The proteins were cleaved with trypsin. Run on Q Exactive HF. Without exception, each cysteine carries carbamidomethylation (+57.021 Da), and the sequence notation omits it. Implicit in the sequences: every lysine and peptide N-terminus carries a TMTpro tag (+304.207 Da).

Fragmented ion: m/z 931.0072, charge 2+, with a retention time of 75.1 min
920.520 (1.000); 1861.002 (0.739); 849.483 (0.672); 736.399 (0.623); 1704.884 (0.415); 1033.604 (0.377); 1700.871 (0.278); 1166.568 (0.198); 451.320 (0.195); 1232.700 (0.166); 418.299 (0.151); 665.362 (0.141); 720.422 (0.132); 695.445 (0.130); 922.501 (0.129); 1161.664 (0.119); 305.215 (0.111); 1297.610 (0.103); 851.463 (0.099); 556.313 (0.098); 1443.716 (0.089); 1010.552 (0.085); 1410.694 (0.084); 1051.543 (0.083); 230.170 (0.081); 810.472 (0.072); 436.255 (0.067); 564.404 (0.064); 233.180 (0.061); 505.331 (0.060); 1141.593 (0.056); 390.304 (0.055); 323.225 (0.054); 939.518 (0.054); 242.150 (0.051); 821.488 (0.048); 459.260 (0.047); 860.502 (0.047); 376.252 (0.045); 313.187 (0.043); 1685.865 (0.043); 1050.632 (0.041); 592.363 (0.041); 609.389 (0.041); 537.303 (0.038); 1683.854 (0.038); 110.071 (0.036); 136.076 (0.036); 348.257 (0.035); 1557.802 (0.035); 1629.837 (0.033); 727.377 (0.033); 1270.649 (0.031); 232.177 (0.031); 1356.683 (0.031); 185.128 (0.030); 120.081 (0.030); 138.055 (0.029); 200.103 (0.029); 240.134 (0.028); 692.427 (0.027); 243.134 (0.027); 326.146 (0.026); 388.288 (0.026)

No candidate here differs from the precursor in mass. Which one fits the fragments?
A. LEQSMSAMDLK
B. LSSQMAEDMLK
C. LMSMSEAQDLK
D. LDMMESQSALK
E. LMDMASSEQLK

Answer: B
Matches (b and y ions) = 8 for A, 19 for B, 6 for C, 6 for D and 6 for E.

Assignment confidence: near certain, 99%
Peak annotations: 1861.00: prec, 1166.57: b(8), 451.32: y(1), 418.30: b(1), 720.42: b(4), 695.45: y(3), 922.50: b(6), 305.22: cleaved tag, 1297.61: b(9), 851.46: b(5), 1443.72: y(10), 1010.55: y(6), 1410.69: b(10), 1051.54: b(7), 810.47: y(4), 564.40: y(2), 505.33: b(2), 1141.59: y(7), 390.30: a(1), 939.52: y(5), 592.36: b(3), 1356.68: y(9), 692.43: a(4)